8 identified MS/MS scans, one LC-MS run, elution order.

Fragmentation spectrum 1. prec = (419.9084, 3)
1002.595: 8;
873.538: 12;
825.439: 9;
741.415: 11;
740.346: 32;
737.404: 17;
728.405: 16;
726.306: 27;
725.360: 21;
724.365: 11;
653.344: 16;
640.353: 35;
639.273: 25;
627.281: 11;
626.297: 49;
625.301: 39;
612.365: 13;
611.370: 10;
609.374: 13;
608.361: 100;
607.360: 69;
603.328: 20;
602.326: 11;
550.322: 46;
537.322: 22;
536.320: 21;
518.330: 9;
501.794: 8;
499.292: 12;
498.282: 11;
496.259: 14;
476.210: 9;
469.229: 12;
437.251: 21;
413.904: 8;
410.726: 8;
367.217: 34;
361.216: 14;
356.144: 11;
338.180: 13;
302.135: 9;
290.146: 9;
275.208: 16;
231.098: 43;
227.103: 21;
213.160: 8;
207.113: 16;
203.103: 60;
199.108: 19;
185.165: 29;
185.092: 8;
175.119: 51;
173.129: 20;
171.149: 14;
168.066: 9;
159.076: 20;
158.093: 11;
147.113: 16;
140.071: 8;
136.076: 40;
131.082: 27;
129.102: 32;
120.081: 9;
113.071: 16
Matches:
1) GTPEEIIKDKK: probable, 90%
Assignments:
129.102: y1-18
131.082: a2
147.113: y1
159.076: b2
275.208: y2
367.217: y9^3
413.904: precursor-18^3
501.794: y8^2
518.330: y4
550.322: y9^2
873.538: y7

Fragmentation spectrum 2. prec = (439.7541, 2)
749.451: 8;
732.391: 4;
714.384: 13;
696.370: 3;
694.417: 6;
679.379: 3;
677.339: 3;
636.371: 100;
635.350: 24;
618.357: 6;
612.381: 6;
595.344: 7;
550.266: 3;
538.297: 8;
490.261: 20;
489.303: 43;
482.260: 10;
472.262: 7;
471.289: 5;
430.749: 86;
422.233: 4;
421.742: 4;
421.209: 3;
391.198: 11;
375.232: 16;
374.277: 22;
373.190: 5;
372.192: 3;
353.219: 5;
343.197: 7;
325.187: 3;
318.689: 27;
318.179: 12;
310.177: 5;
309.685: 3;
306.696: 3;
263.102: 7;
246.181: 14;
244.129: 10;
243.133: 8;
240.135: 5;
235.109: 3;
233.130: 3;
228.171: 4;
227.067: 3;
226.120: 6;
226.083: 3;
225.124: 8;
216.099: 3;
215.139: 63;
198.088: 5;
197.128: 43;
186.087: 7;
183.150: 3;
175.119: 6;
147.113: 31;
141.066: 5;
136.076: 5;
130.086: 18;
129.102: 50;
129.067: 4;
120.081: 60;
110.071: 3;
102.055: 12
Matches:
1) ELFDKVK: confident, 99%
Assignments:
102.055: a1
120.081: imm F
129.102: y1-18
130.086: y1-17
147.113: y1
215.139: a2
225.124: b2-18
228.171: y2-18
235.109: internal FD-28
243.133: b2
244.129: internal DK
246.181: y2
263.102: internal FD
309.685: y5-18^2
310.177: y5-17^2
318.689: y5^2
343.197: internal DKV
372.192: b3-18
374.277: y3
375.232: y6^2
391.198: internal FDK
430.749: precursor-18^2
471.289: y4-18
489.303: y4
618.357: y5-18
636.371: y5
714.384: b6-18
732.391: b6
749.451: y6

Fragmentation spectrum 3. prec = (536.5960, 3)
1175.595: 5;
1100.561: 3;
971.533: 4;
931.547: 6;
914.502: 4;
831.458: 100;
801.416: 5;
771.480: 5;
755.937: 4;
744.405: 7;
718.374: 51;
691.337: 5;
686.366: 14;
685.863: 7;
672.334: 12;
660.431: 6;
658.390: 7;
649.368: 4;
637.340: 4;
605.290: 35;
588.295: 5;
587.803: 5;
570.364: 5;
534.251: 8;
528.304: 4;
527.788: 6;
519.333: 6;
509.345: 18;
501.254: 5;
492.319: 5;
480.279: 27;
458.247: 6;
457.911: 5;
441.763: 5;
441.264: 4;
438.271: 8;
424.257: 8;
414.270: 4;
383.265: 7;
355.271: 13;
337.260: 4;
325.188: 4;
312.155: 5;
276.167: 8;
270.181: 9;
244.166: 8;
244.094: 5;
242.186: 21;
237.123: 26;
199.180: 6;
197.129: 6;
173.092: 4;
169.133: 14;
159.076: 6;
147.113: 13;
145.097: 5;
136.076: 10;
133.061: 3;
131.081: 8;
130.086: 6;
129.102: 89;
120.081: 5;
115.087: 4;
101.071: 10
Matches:
1) TYDQEGAVYTHVPK: probable, 90%
Assignments:
101.071: imm Q
129.102: y1-18
130.086: y1-17
136.076: imm Y
147.113: y1
237.123: a2
244.166: y2
672.334: y12^2
744.405: y6
914.502: y8
971.533: y9
Apparently also in the isolation window: LKLLAEETR/2 at m/z 536.82, with b2 242.186, y2 276.167, b3 355.271, y4 534.251, y5 605.290, y6 718.374, y7 831.458

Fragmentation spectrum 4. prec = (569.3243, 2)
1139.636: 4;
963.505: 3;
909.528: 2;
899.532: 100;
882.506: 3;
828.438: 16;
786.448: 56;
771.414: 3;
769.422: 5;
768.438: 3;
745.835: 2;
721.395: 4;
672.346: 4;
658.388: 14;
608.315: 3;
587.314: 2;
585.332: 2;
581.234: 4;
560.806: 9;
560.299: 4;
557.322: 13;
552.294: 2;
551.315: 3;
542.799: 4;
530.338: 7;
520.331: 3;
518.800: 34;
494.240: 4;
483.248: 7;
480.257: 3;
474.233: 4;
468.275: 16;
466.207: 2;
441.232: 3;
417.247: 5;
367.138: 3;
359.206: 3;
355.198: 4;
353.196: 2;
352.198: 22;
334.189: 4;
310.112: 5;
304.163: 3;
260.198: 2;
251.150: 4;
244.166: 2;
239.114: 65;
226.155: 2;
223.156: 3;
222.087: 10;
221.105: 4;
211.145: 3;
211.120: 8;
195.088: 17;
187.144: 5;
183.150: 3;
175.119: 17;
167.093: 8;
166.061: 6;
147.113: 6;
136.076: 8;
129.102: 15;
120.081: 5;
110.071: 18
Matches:
1) THLQQLLER: confident, 99%
Assignments:
110.071: imm H
175.119: y1
211.120: a2
221.105: b2-18
223.156: internal HL-28
239.114: b2
251.150: internal HL
304.163: y2
334.189: b3-18
352.198: b3
417.247: y3
480.257: b4
518.800: y8^2
560.806: precursor-17^2
608.315: b5
658.388: y5
721.395: b6
768.438: y6-18
769.422: y6-17
786.448: y6
882.506: y7-17
899.532: y7

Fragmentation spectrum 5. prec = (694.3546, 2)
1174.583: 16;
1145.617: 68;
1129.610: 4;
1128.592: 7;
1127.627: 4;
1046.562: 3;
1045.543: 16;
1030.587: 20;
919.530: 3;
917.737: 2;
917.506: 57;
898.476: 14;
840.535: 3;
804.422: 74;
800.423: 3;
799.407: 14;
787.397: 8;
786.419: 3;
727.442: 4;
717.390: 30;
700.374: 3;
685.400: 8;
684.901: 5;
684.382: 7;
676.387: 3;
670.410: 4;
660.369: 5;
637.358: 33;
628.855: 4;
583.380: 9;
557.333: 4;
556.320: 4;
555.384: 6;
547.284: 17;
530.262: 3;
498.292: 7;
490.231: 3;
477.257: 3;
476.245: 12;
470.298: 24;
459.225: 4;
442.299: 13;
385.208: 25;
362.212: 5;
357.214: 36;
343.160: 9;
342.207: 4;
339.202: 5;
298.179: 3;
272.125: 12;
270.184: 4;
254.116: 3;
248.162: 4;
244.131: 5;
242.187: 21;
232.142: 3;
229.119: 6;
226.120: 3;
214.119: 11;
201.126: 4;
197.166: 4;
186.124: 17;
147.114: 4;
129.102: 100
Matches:
1) NVEFVDQNPIGR: probable, 90%
Assignments:
186.124: a2
214.119: b2
232.142: y2
343.160: b3
490.231: b4
556.320: y5
684.382: y6
799.407: y7
898.476: y8
1045.543: y9
1174.583: y10
Apparently also in the isolation window: IKDILSGLANNTK/2 at m/z 693.90, with y1 147.114, b2 242.187, y2 248.162, b3 357.214, b4 470.298, y4 476.245, y5 547.284, b5 583.380, y6 660.369, b6 670.410, y7 717.390, y8 804.422, y9 917.506, y10 1030.587, y11 1145.617

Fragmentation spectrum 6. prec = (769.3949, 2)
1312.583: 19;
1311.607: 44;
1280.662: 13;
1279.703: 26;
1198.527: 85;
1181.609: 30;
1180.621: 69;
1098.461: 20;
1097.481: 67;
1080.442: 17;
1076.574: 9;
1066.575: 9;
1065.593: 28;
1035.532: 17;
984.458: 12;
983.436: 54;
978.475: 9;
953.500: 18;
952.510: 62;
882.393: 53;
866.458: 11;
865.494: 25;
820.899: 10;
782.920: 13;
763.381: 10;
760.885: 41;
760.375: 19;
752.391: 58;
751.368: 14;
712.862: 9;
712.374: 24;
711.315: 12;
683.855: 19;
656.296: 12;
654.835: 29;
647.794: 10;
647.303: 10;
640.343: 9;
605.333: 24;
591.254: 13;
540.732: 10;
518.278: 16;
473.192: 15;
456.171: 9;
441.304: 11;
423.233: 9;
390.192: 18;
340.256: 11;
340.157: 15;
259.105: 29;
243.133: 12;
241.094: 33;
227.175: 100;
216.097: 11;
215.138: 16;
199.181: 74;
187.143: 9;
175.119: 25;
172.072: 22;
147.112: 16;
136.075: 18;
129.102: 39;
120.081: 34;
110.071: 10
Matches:
1) LLLTNTNGC[+71.0371]NFTR: probable, 90%
Assignments:
120.081: imm F
175.119: y1
187.143: internal LT-28
199.181: a2
215.138: internal LT
216.097: internal TN
227.175: b2
340.256: b3
423.233: y3
441.304: b4
540.732: y9-17^2
591.254: y10-17^2
647.303: y11-18^2
647.794: y11-17^2
656.296: y11^2
711.315: y5
712.862: y12^2
760.375: precursor-18^2
760.885: precursor-17^2
882.393: y7
983.436: y8
1080.442: y9-17
1097.481: y9
1198.527: y10
1311.607: y11
Apparently also in the isolation window: NGSVDLSIFSKNEK/2 at m/z 769.40, with y1 147.112, b2 172.072, b3 259.105, y6 752.391, y8 952.510, y9 1065.593, y10 1180.621

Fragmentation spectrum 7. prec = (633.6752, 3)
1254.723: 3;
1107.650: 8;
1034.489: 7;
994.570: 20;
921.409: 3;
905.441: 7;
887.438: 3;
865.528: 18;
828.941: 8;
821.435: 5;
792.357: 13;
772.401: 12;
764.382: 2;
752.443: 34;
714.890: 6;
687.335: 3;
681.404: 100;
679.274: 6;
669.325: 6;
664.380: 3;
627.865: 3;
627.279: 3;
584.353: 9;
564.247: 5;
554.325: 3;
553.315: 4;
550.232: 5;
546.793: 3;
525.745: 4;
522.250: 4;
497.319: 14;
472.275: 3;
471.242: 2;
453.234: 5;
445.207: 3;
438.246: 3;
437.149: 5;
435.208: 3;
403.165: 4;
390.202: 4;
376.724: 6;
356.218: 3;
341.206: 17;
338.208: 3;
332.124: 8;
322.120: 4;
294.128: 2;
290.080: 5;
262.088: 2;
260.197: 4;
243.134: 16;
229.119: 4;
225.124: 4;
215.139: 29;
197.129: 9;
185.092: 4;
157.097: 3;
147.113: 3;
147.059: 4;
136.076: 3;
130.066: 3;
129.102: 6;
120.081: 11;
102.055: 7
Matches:
1) ELLDC[+71.0371]FIEIAPSPRPK: probable, 90%
Assignments:
102.055: a1
120.081: imm F
129.102: y1-18
147.113: y1
157.097: internal PS-28
185.092: internal PS
215.139: a2
225.124: b2-18
229.119: internal LD
243.134: b2
262.088: internal DC[+71.0371]-28
290.080: internal DC[+71.0371]
294.128: internal C[+71.0371]F-28
322.120: internal C[+71.0371]F
338.208: b3-18
341.206: y6^2
356.218: b3
376.724: y7^2
390.202: internal FIE
403.165: internal LDC[+71.0371]
435.208: internal C[+71.0371]FI
437.149: internal DC[+71.0371]F
438.246: internal PSPR
453.234: b4-18
471.242: b4
497.319: y4
550.232: internal LDC[+71.0371]F
554.325: y10^2
564.247: internal C[+71.0371]FIE
584.353: y5
627.279: b5-18
627.865: y11^2
664.380: y6-17
681.404: y6
714.890: y12^2
752.443: y7
772.401: y13^2
792.357: b6
828.941: y14^2
865.528: y8
887.438: b7-18
905.441: b7
994.570: y9
1034.489: b8
1107.650: y10
1254.723: y11

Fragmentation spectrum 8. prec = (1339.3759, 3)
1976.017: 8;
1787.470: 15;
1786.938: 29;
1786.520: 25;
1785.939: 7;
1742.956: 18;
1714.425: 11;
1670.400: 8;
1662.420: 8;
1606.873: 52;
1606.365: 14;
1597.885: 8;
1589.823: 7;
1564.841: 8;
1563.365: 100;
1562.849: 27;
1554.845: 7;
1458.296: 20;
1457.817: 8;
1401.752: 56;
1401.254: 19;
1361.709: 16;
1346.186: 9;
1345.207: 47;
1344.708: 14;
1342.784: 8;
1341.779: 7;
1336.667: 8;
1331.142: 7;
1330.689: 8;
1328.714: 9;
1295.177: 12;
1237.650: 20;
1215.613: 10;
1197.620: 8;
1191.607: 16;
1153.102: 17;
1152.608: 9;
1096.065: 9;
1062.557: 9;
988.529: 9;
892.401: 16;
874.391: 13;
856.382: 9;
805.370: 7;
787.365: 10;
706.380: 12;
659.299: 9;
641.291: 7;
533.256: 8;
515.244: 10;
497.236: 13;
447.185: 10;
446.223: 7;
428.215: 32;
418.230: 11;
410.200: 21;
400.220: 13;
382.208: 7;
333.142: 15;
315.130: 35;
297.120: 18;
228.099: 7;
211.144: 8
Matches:
1) GSTSISGSQSPLIIVDGIITDGSLKDIAVENIESMEVIK: probable, 90%
Assignments:
211.144: internal PL
228.099: b3-18
315.130: b4-18
333.142: b4
418.230: a5
428.215: b5-18
446.223: b5
515.244: b6-18
533.256: b6
659.299: b8-18
706.380: y6
787.365: b9-18
805.370: b9
874.391: b10-18
892.401: b10
1062.557: y9
1096.065: y20^2
1152.608: y21^2
1153.102: y21^2 iso1
1191.607: y10
1197.620: b13-18
1215.613: b13
1237.650: y23^2
1295.177: y24^2
1328.714: b14
1344.708: y25^2
1361.709: y12
1401.254: y26^2
1401.752: y26^2 iso1
1457.817: y27^2
1562.849: y29^2
1589.823: y14
1597.885: y30-17^2
1606.365: y30^2
1670.400: y31^2
1785.939: y34^2

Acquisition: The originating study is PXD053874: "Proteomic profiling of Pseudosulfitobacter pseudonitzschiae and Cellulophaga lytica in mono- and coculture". The study's record names Cellulophaga lytica and Pseudosulfitobacter pseudonitzschiae. The study examines how coculture on agar affects the proteomes of the marine bacteria Pseudosulfitobacter pseudonitzschiae SW and Cellulophaga lytica PlyA2, which interact through microbial hitchhiking. Monocultures of each strain and cocultures were grown on rich marine agar, with four biological replicate plates per condition, and analysed by label-free shotgun proteomics. Conditions of this sample: material: cells from agar colonies; medium: RMAR agar (1.2% agar). The protease here was trypsin. Fragment spectra were generated by HCD and measured on Orbitrap Exploris 480.